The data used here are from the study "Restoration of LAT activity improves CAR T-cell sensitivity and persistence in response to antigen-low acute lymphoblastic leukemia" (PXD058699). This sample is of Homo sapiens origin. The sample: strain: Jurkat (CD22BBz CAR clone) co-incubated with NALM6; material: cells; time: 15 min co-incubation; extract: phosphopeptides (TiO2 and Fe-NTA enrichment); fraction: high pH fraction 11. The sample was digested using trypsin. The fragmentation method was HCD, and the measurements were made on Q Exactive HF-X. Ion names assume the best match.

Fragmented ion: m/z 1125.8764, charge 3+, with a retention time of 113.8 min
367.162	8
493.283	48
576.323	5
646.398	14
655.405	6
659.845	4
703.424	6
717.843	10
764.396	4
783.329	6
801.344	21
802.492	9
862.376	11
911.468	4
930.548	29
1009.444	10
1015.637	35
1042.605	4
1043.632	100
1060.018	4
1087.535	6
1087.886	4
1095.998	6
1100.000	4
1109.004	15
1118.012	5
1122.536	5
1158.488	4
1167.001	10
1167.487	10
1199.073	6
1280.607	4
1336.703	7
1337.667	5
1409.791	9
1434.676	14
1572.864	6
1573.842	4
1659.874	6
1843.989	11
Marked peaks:
y5 493.283
y8 +STT[+79.9663] 862.376
y9 +F 1009.444
y10 +L 1122.536
y12 +GT 1280.607
y14 +PG 1434.676
y14^2+ 717.843
y22^2+ 1167.001
b6 646.398
b7 +G 703.424
b8 +V 802.492
b9 +Q 930.548
b10 +L 1043.632
b14 1409.791
b15 +Y 1572.864
b16 +S 1659.874
y6-H3PO4 576.323
y8-H3PO4 764.396
y9-H3PO4 911.468
y14-H3PO4 1336.703
y22-H3PO4^2+ 1118.012
y22-NH3^2+ 1158.488
b18-H3PO4 1843.989
a10 1015.637
internal-PPGD 367.162
First choice: R[+6.0201]VVLGDGVQLPPGDYSTT[+79.9663]PGGTLFSTT[+79.9663]PGGTR[+6.0201]
Probability: 55%
Close rivals: R[+6.0201]VVLGDGVQLPPGDYS[+79.9663]TTPGGTLFSTT[+79.9663]PGGTR[+6.0201] (10%); R[+6.0201]VVLGDGVQLPPGDYST[+79.9663]TPGGTLFSTT[+79.9663]PGGTR[+6.0201] (10%); R[+6.0201]VVLGDGVQLPPGDYSTT[+79.9663]PGGTLFS[+79.9663]TTPGGTR[+6.0201] (5%)
The fragments leave the site open.
Observed mass: 3374.607 Da